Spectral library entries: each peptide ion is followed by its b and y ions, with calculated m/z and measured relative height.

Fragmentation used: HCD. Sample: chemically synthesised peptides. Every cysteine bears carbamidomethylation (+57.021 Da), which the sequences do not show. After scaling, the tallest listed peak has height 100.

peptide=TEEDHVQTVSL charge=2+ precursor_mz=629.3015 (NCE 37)
110.071 12 Imm-H
132.102 47 y(1)+
219.134 100 y(2)+
231.098 27 b(2)+
420.180 7 b(7)++
470.704 4 b(8)++
475.167 3 b(4)+
612.226 58 b(5)+
711.294 57 b(6)+
839.353 43 b(7)+
940.401 29 b(8)+
1039.469 4 b(9)+

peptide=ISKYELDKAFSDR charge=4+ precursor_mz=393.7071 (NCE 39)
175.119 76 y(1)+
201.123 4 b(2)+
262.627 2 y(4)++
290.146 9 y(2)+
298.145 1 y(5)++
362.193 11 y(6)++
377.178 51 y(3)+
419.706 7 y(7)++
476.248 6 y(8)++
524.246 88 y(4)+
540.770 5 y(9)++
595.283 100 y(5)+
621.324 2 b(5)+
622.301 5 y(10)++
723.378 37 y(6)+
838.405 27 y(7)+
951.489 17 y(8)+
1080.532 5 y(9)+

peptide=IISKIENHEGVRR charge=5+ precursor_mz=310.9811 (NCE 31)
175.119 43 y(1)+
227.175 2 b(2)+
244.159 16 y(4)++
251.809 8 y(6)+++
289.823 1 y(7)+++
308.680 14 y(5)++
370.532 3 y(9)+++
377.209 20 y(6)++
407.559 7 b(11)+++
413.230 5 y(10)+++
434.231 39 y(7)++
442.241 5 y(11)+++
487.310 13 y(4)+
498.752 72 y(8)++
555.294 100 y(9)++
610.835 2 b(11)++
616.353 6 y(5)+
619.342 3 y(10)++
753.411 1 y(6)+
867.454 1 y(7)+

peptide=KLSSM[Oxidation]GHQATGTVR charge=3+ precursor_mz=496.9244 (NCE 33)
175.119 20 y(1)+
242.186 8 b(2)+
267.156 2 y(5)++
274.187 3 y(2)+
329.218 2 b(3)+
375.235 3 y(3)+
379.187 11 b(7)++
432.257 20 y(4)+
435.233 8 y(8)++
443.216 26 b(8)++
463.744 6 y(9)++
478.735 8 b(9)++
533.304 45 y(5)+
537.261 7 y(10)++
580.777 15 y(11)++
604.341 66 y(6)+
620.307 3 b(6)+
624.294 100 y(12)++
680.836 60 y(13)++
732.400 39 y(7)+
757.366 13 b(7)+
869.459 3 y(8)+
926.480 7 y(9)+